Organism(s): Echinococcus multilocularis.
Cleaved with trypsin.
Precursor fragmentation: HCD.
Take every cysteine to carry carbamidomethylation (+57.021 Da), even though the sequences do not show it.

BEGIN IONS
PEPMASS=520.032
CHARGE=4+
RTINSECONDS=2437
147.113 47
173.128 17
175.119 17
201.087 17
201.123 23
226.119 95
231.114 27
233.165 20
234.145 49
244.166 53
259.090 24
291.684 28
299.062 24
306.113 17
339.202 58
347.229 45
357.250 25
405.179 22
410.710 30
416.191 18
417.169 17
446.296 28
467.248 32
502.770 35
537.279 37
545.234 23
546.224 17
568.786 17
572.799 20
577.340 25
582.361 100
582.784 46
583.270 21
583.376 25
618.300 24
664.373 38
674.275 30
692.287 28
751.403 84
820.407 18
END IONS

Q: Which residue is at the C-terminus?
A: Residue: lysine (K).

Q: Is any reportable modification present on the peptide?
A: No modification to report.

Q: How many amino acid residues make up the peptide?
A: 18 amino acid residues.

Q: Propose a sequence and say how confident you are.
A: FLHDGIHLACAFLPQLPK
Chance of being right: 99%

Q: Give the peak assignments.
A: 147.113 (y1), 233.165 (a2), 244.166 (y2), 291.684 (y5^2), 339.202 (internal-LPQ), 357.250 (y3), 410.710 (b7^2), 467.248 (b8^2), 502.770 (b9^2), 582.361 (y5), 582.784 (b10^2), 618.300 (b11^2), 820.407 (b7)
Likely co-fragmented peptide: QFSAEEISSMVLSK [z=3] - 234.145 (y2), 347.229 (y3), 446.296 (y4), 577.340 (y5), 664.373 (y6), 692.287 (b6), 751.403 (y7)